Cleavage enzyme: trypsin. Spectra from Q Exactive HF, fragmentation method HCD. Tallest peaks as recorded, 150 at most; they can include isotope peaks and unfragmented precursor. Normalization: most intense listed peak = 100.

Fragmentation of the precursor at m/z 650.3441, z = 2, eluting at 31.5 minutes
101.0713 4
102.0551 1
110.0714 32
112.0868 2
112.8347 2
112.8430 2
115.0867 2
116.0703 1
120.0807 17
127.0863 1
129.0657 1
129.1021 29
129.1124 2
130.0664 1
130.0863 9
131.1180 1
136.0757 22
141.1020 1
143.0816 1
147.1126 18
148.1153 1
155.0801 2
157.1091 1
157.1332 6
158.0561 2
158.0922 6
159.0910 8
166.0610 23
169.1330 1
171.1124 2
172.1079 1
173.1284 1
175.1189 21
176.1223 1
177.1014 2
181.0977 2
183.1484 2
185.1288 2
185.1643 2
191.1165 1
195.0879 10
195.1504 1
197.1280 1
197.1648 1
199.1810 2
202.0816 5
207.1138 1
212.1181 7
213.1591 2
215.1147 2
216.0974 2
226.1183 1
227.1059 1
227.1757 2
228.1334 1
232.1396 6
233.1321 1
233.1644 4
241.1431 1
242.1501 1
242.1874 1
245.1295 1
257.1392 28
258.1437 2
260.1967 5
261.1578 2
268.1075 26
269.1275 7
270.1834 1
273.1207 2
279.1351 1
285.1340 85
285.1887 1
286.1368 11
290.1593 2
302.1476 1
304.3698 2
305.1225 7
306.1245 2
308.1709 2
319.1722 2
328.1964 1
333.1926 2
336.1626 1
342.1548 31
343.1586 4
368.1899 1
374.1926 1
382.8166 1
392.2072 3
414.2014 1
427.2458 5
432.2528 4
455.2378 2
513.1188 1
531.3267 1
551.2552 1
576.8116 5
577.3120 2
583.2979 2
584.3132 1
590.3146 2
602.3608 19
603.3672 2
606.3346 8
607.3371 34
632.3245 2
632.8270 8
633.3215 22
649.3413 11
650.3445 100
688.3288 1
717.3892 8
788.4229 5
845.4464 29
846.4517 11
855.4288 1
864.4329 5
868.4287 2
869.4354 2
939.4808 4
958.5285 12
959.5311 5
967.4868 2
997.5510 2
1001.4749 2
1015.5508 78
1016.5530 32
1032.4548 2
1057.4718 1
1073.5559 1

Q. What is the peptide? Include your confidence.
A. FHGLGADAVLSGR (prob. 0.99)

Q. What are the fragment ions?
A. int. GA-28 at 101.07, H immonium at 110.07, R-17 immonium at 112.09, F immonium at 120.08, int. GA at 129.07, R immonium at 129.11, y1-18 at 157.11, y1-17 at 158.09, int. GL at 171.11, y1 at 175.12, y1 isotope at 176.12, int. VL-28 at 185.16, int. HG at 195.09, int. VL at 213.16, y2-17 at 215.11, int. GLG at 228.13, y2 at 232.14, int. LGA at 242.15, a2 at 257.14, int. LSG at 258.14, b2 at 285.13, int. DAV at 286.14, y3-17 at 302.15, int. HGL at 308.17, y3 at 319.17, b3 at 342.15, b3 isotope at 343.16, a4 at 427.25, y4 at 432.25, b4 at 455.24, y5 at 531.33, y12(2+) at 576.81, y12(2+) isotope at 577.31, b6 at 583.30, y6 at 602.36, y6 isotope at 603.37, precursor(2+) at 650.34, y7 at 717.39, y8 at 788.42, y9 at 845.45, y9 isotope at 846.45, b9 at 868.43, b9 isotope at 869.44, y10 at 958.53, y10 isotope at 959.53, y11 at 1015.55, y11 isotope at 1016.55